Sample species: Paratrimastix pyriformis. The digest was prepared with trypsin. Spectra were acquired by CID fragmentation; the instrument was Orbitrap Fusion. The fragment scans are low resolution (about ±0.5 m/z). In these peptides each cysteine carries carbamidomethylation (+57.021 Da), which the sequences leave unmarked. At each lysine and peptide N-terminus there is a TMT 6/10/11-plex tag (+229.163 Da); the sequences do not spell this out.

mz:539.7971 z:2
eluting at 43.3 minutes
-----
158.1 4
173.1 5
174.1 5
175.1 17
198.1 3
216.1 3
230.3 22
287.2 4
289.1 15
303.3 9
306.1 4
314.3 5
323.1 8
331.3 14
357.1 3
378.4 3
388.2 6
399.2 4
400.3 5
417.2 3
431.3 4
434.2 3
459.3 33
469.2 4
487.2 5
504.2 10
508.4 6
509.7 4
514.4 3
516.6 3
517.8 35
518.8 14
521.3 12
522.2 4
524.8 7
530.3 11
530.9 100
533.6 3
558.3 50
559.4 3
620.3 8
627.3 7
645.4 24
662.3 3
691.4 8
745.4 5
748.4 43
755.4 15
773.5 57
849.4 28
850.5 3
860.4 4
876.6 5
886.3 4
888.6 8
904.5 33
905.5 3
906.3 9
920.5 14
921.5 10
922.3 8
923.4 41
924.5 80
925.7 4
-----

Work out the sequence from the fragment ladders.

The precursor at m/z 539.7971 with charge 2+ has a neutral mass of 1077.580 Da.

y series, C-terminal end first, starting from the mass of water plus a proton (19.018):
y1 175.1: +156.1 = R
y2 306.1: +131.0 = M
y3 434.2: +128.1 = Q
y4 521.3: +87.1 = S
y5 620.3: +99.0 = V
y6 691.4: +71.1 = A
y7 748.4: +57.0 = G
Interval from the last y ion to the full peptide (MH+): 330.2 = T with the terminal +229.16

Series: b; read from: N-terminus; start: a proton (1.007):
b1 331.3: +330.3 = T with the terminal +229.16
b2 388.2: +56.9 = G
b3 459.3: +71.1 = A
b4 558.3: +99.0 = V
b5 645.4: +87.1 = S
b6 773.5: +128.1 = Q
b7 904.5: +131.0 = M
Gap from the last b ion to MH+ - H2O: 156.1 = R

Spectrum assigned to TGAVSQMR (calc. 1077.580 Da).

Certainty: 99%
Fragment matches:
| m/z | ion |
|---|---|
| 158.1 | y1-NH3 |
| 175.1 | y1 |
| 289.1 | y2-NH3 |
| 303.3 | a1 |
| 306.1 | y2 |
| 331.3 | b1 |
| 388.2 | b2 |
| 417.2 | y3-NH3 |
| 431.3 | a3 |
| 434.2 | y3 |
| 459.3 | b3 |
| 504.2 | y4-NH3 |
| 521.3 | y4 |
| 522.2 | y4 isotope |
| 530.9 | prec-H2O^2 |
| 558.3 | b4 |
| 559.4 | b4 isotope |
| 620.3 | y5 |
| 627.3 | b5-H2O |
| 645.4 | b5 |
| 691.4 | y6 |
| 748.4 | y7 |
| 755.4 | b6-H2O |
| 773.5 | b6 |
| 904.5 | b7 |
| 905.5 | b7 isotope |